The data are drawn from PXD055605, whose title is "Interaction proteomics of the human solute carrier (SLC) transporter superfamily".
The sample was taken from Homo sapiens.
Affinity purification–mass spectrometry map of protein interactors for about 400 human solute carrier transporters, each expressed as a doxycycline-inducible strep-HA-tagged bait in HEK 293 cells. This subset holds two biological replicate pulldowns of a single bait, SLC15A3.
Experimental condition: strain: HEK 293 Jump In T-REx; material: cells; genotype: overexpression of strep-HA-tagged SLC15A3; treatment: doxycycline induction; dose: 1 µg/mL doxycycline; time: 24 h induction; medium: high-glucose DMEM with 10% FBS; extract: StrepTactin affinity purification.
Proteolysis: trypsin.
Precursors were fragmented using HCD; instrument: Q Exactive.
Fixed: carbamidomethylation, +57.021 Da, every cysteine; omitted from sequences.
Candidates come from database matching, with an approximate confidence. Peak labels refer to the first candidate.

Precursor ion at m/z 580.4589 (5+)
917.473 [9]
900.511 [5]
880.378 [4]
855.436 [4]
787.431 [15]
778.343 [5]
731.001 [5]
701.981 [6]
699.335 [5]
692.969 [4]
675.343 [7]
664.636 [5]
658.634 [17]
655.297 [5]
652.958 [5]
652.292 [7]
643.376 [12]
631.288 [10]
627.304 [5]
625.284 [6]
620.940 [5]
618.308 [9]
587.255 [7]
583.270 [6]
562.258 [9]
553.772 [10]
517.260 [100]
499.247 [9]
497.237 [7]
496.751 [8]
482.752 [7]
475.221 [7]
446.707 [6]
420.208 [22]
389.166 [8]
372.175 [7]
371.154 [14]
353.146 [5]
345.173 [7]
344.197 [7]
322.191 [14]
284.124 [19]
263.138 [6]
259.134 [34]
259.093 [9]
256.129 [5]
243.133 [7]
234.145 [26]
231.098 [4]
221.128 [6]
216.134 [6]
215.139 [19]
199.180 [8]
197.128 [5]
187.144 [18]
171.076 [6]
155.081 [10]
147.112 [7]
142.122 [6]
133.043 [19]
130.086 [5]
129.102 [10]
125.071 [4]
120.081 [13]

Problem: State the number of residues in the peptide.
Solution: Number of residues: 27.

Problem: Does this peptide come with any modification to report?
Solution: No.

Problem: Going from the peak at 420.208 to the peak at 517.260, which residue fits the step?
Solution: The gap comes to 97.052. The residue that fits is proline (P), residue mass 97.053.

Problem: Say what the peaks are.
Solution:
147.112 → y1 +K
234.145 → y2 +S
420.208 → y4 +GE
517.260 → y5 +P
259.134 → y5(2+)
618.308 → y6 +T
778.343 → y7 +C
215.139 → b2 +IT
855.436 → b8
496.751 → b9(2+) +H
553.772 → b10(2+) +N
627.304 → b11(2+) +F
664.636 → b19(3+)
129.102 → y1-H2O
130.086 → y1-NH3
216.134 → y2-H2O
345.173 → y3-H2O
499.247 → y5-H2O
197.128 → b2-H2O
344.197 → b3-H2O
187.144 → a2
155.081 → internal PG
231.098 → internal TE
256.129 → internal TPG
284.124 → internal PGE
371.154 → internal PGES
120.081 → imm(F)
133.043 → imm(C(cam))

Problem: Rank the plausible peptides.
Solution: ITFAHEVGHNFGSPHDSGTECTPGESK
Posterior probability: 99%

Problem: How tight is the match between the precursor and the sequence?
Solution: The expected m/z is 580.4608, making the error -3.2 ppm.

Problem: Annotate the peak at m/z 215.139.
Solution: The signal at m/z 215.139 corresponds to b2, namely the first 2 residues (IT), charge 1+.

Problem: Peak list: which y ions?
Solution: y1, y2, y4, y5, y6 and y7.

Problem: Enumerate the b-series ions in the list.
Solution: b2, b8, b9, b10, b11 and b19.